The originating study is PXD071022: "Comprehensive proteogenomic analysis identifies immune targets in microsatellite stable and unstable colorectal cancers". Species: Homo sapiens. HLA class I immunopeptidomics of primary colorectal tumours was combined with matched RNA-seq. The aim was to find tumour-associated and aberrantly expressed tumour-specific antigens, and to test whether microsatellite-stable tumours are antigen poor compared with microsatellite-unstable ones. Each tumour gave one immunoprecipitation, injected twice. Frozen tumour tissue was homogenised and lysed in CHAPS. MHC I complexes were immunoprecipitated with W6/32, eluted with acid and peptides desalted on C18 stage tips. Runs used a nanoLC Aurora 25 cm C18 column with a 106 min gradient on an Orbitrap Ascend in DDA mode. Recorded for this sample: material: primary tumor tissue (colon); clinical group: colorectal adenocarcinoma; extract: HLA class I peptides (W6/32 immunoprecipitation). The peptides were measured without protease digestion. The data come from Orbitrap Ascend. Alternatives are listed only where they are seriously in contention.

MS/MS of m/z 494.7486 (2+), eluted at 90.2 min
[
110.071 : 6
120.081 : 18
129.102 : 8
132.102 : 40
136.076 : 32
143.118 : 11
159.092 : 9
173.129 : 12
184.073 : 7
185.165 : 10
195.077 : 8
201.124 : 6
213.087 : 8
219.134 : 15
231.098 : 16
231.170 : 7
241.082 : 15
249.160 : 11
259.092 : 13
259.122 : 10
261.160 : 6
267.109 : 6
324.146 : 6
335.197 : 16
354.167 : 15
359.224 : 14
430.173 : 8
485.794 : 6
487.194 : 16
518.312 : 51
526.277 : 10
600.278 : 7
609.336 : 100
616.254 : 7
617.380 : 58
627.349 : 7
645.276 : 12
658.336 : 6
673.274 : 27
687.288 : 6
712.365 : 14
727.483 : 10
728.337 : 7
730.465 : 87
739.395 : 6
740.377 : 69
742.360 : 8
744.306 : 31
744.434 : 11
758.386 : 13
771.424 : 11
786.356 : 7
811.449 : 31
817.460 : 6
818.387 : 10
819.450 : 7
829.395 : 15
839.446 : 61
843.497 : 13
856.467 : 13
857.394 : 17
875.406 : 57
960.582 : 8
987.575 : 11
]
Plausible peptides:
* LGYEHWAL 85%
* IGYEHWAI 15%
These differ only by I and L, which have the same mass.
Molecular formula: C48H65N11O12; Error: +1.2 ppm; Matched intensity: 19%; Bonds covered: 6 of 7
Annotation (best match):
ion	m/z
imm(H)	110.071
y1	132.102
imm(Y)	136.076
a2	143.118
imm(W)	159.092
y4	526.277
b5	600.278
b6	786.356
y6	818.387
a7	829.395
b7	857.394
y7	875.406